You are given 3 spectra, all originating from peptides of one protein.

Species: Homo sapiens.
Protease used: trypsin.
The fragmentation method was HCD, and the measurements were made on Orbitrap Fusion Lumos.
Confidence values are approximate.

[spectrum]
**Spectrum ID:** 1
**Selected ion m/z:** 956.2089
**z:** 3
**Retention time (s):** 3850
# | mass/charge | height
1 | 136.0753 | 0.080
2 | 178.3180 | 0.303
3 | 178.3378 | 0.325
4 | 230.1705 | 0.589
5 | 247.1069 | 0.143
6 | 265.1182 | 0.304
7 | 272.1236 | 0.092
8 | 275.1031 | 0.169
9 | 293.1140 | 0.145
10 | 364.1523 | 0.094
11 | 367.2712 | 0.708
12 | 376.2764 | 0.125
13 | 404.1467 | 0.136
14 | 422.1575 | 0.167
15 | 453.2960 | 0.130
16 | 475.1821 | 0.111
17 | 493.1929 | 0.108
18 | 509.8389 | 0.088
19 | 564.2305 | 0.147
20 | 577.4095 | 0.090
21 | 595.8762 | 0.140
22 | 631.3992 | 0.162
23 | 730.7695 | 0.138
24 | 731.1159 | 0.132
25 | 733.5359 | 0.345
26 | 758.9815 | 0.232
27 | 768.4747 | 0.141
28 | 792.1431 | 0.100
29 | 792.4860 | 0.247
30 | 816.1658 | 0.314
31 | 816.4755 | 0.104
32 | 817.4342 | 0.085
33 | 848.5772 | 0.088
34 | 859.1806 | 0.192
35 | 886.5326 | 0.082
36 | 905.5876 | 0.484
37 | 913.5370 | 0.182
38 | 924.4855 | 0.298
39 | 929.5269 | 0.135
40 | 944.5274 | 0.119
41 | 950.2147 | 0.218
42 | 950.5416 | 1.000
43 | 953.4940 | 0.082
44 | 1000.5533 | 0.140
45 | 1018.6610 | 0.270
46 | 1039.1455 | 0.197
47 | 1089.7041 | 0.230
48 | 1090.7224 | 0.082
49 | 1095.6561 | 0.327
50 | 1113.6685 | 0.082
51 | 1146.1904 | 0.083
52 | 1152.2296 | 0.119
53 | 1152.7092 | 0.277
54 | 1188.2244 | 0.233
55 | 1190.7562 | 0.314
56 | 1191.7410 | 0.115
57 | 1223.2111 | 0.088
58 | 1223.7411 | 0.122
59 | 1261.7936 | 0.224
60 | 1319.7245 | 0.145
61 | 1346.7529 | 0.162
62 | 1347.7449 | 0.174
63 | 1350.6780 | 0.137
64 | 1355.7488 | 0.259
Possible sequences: {"EYEAALNSK[TMT6plex]DAALATALGDK[TMT6plex]K[TMT6plex]": 0.99}
Ion assignments:
mz,ion
136.0753,imm(Y)
230.1705,intact tag
265.1182,a2
272.1236,internal-EAA
275.1031,b2-H2O
293.1140,b2
364.1523,internal-YEA
367.2712,y2 2+
376.2764,y1
404.1467,b3-H2O
422.1575,b3
453.2960,y4 2+
475.1821,b4-H2O
493.1929,b4
509.8389,y5 2+
564.2305,b5
595.8762,y7 2+
631.3992,y8 2+
733.5359,y2
758.9815,y11 2+
905.5876,y4
950.2147,p-H2O 3+
950.5416,p-NH3 3+
1018.6610,y5
1089.7041,y6
1095.6561,y15 2+
1190.7562,y7
1261.7936,y8
1350.6780,b10

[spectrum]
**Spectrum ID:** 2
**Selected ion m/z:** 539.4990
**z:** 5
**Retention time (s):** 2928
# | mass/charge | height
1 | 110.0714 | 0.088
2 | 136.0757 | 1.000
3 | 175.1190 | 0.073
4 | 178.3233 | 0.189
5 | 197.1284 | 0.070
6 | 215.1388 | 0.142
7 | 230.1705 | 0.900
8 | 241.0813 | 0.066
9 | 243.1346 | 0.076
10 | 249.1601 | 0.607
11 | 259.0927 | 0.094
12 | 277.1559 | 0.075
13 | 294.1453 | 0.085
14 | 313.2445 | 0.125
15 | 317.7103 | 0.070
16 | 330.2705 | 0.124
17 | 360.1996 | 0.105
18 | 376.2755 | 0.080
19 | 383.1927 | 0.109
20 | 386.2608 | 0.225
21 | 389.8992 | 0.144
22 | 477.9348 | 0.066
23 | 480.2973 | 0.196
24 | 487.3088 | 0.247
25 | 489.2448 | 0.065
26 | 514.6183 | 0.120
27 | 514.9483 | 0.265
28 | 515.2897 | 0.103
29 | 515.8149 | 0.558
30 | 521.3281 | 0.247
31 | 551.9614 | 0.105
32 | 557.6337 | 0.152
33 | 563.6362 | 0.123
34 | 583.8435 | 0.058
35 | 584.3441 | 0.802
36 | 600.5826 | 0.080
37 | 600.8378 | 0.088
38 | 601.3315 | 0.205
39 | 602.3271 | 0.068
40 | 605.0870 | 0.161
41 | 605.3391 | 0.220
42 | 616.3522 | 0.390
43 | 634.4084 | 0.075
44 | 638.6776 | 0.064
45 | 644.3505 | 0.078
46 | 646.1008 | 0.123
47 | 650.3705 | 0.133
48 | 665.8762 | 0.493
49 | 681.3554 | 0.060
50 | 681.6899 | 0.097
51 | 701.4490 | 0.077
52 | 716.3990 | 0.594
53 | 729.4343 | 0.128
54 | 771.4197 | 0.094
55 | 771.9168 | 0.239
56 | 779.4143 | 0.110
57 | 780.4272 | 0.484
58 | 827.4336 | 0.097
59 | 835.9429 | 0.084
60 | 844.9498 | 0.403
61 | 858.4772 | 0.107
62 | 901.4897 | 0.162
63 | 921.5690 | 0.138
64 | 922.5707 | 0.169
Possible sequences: {"LYK[TMT6plex]EELEQTYHAK[TMT6plex]LENAR": 0.99}
Ion assignments:
mz,ion
110.0714,imm(H)
136.0757,imm(Y)
175.1190,y1
215.1388,internal-EL-CO
230.1705,intact tag
241.0813,internal-EE-H2O
243.1346,internal-EL
249.1601,a2
259.0927,internal-EE
277.1559,b2
317.7103,b3 2+
360.1996,y3
389.8992,y8 3+
477.9348,y10 3+
480.2973,y6 2+
487.3088,internal-K[TMT6plex]E
489.2448,y4
515.8149,y7 2+
521.3281,internal-YK[TMT6plex]
563.6362,y12 3+
584.3441,y8 2+
601.3315,y13 3+
602.3271,y5
616.3522,internal-K[TMT6plex]EE
634.4084,b3
644.3505,y14 3+
650.3705,internal-YK[TMT6plex]E
665.8762,y9 2+
716.3990,y10 2+
729.4343,internal-K[TMT6plex]EEL
771.4197,y11-H2O 2+
771.9168,y11-NH3 2+
779.4143,internal-YK[TMT6plex]EE
780.4272,y11 2+
835.9429,y12-H2O 2+
844.9498,y12 2+
901.4897,y13 2+

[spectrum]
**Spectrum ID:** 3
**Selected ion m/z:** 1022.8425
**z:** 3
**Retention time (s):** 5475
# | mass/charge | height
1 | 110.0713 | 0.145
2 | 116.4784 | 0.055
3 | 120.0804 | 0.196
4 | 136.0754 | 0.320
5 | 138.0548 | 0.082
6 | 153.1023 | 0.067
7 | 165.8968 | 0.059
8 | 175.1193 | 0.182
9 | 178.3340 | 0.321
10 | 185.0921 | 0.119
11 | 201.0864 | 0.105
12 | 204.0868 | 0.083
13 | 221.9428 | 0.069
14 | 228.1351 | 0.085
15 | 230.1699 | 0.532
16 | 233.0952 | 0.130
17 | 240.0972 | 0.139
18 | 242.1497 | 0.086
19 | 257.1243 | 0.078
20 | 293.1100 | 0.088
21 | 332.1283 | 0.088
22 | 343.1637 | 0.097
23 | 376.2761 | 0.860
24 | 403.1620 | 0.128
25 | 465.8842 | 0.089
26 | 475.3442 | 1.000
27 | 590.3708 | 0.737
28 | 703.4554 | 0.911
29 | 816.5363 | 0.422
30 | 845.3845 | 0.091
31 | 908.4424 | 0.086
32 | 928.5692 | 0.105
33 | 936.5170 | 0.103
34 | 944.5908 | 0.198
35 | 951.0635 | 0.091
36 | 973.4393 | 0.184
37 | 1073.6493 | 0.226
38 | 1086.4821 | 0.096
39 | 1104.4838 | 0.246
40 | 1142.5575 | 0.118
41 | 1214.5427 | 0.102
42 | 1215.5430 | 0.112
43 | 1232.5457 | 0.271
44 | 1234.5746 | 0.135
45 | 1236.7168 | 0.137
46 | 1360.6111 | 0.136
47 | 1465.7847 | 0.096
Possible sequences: {"EMAEIRDQMQQQLNDYEQLLDVK[TMT6plex]": 0.99}
Ion assignments:
mz,ion
136.0754,imm(Y)
201.0864,internal-AE
228.1351,internal-LN
230.1699,intact tag
233.0952,a2
242.1497,internal-QL
257.1243,internal-QQ
332.1283,b3
343.1637,internal-LND
376.2761,y1
475.3442,y2
590.3708,y3
703.4554,y4
816.5363,y5
845.3845,b7
944.5908,y6
973.4393,b8
1073.6493,y7
1086.4821,b9-H2O
1104.4838,b9
1214.5427,b10-H2O
1215.5430,b10-H2O isotope
1232.5457,b10
1236.7168,y8
1360.6111,b11
1465.7847,y10

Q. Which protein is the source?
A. Lamin-B1 (LMNB1, P20700).

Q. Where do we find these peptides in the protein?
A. EYEAALNSKDAALATALGDKK (137-157), LYKEELEQTYHAKLENAR (259-276), EMAEIRDQMQQQLNDYEQLLDVK (345-367).

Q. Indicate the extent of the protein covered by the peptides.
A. The coverage comes to 62 of 586 residues, or 11%.